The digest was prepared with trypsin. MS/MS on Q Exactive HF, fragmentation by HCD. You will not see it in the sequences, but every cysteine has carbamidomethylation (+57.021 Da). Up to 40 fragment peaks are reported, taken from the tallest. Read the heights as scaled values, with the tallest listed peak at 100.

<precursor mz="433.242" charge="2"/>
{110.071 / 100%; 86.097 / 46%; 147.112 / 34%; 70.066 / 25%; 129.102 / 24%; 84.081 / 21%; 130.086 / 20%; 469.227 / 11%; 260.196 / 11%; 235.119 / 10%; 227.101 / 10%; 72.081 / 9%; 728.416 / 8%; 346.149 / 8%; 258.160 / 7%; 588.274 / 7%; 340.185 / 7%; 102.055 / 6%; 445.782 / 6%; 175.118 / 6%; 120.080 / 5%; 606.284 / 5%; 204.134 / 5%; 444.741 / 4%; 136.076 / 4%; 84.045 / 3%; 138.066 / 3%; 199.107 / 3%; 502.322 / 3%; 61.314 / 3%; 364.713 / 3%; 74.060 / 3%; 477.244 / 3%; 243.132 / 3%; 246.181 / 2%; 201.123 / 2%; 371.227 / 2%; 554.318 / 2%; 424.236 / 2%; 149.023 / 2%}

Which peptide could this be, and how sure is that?
HPELEIK (firm, 99%)

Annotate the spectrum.
ion	m/z
immonium H	110.071
immonium L/I	86.097
y1	147.112
immonium P	70.066
y1-18	129.102
immonium K-17	84.081
y1-17	130.086
internal-PELE	469.227
y2	260.196
b2	235.119
internal-PE	227.101
y6	728.416
b3-18	346.149
b5-18	588.274
internal-PEL	340.185
immonium E	102.055
b5	606.284
immonium E-18	84.045
internal-PE-28	199.107
y4	502.322
y6^2+	364.713
b4	477.244
internal-EL	243.132
y3-18	371.227
precursor-18^2+	424.236

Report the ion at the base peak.
The ion immonium H gives the peak at m/z 110.071; it corresponds to the immonium ion of histidine.

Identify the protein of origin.
DNA-binding protein SMUBP-2 (IGHMBP2, P38935), residues 556 to 562.